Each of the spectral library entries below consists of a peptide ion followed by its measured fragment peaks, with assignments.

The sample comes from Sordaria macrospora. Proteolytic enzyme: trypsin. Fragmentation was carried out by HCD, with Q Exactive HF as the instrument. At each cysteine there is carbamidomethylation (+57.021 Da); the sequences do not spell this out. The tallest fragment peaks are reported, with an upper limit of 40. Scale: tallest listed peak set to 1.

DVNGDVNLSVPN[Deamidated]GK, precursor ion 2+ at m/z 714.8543
"120.081","0.03";
"127.087","0.04";
"129.103","0.07" "y1-18";
"130.087","0.03" "y1-17";
"136.076","0.03";
"142.086","0.04";
"147.113","0.05" "y1";
"169.097","0.05";
"172.072","0.10" "int NG";
"187.108","0.50" "a2";
"200.140","0.02" "int NL-28";
"204.135","0.21" "y2";
"213.087","0.03" "int PN[Deamidated]";
"214.119","0.06" "int VN";
"215.104","0.11" "b2";
"226.120","0.02";
"228.134","0.02" "int NL";
"270.109","0.03" "int PN[Deamidated]G";
"284.124","0.02";
"287.099","0.11" "int NGD";
"288.122","0.06";
"297.156","0.04";
"299.134","0.02";
"301.152","0.06" "a3";
"319.161","0.17" "y3";
"329.147","0.06" "b3";
"345.215","0.05";
"369.140","0.04" "b4-17";
"386.167","0.06" "b4";
"396.225","0.02";
"398.203","0.21" "y4-18";
"416.215","1.00" "y4";
"466.155","0.03";
"483.179","0.03" "b5-18";
"484.169","0.03" "b5-17";
"501.195","0.05" "b5";
"515.281","0.05" "y5";
"602.319","0.08" "y6";
"829.440","0.06" "y8";
"1100.561","0.04" "y11"
P(correct): 99%

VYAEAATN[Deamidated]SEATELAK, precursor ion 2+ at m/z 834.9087
"136.076","1.00" "Y immonium";
"147.113","0.05" "y1";
"173.092","0.12" "int AT";
"201.087","0.42" "int AE";
"207.113","0.07" "int YA-28";
"218.149","0.12" "y2";
"222.663","0.09";
"235.108","0.24" "int YA";
"235.145","0.91" "a2";
"261.158","0.04";
"263.139","0.84" "b2";
"272.124","0.41" "int AEA";
"284.122","0.05";
"331.235","0.06" "y3";
"334.177","0.40" "b3";
"343.161","0.11" "int AEAA";
"364.151","0.24" "int YAE";
"371.190","0.04";
"435.186","0.14" "int YAEA";
"460.274","0.13" "y4";
"463.221","0.05" "b4";
"506.230","0.05";
"534.253","0.05" "b5";
"561.320","0.16" "y5";
"632.359","0.12" "y6";
"728.318","0.05";
"746.318","0.05";
"761.406","0.06" "y7";
"848.439","0.28" "y8";
"918.405","0.05";
"963.464","0.43" "y9";
"1046.485","0.05" "y10-18";
"1064.516","0.45" "y10";
"1065.502","0.12";
"1134.558","0.07";
"1135.550","0.36" "y11";
"1206.593","0.27" "y12";
"1207.575","0.12";
"1335.630","0.17" "y13";
"1406.654","0.19" "y14"
P(correct): 99%

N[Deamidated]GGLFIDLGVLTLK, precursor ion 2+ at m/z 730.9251
"120.081","0.33" "F immonium";
"127.051","0.06";
"129.103","0.10" "y1-18";
"130.086","0.05" "y1-17";
"143.118","0.10";
"145.061","0.05" "a2";
"147.113","0.18" "y1";
"173.056","0.32" "b2";
"185.056","0.10";
"187.144","0.04";
"230.078","1.00" "b3";
"233.165","0.18" "int LF-28";
"260.197","0.06" "y2";
"261.160","0.05" "int LF";
"270.182","0.04" "int LGV";
"286.140","0.12" "int DLG";
"297.154","0.11";
"305.110","0.04";
"315.167","0.42" "a4";
"332.124","0.06";
"343.161","0.26" "b4";
"361.246","0.21" "y3";
"385.209","0.06" "int DLGV";
"444.226","0.05";
"445.208","0.04";
"462.239","0.19";
"466.304","0.05";
"474.328","0.23" "y4";
"490.228","0.13" "b5";
"498.293","0.06";
"581.332","0.06";
"600.343","0.04";
"630.419","0.22" "y6";
"694.416","0.05";
"743.502","0.17" "y7";
"858.534","0.41" "y8";
"859.522","0.13";
"971.610","0.34" "y9";
"1118.686","0.37" "y10";
"1331.704","0.12"
P(correct): 98%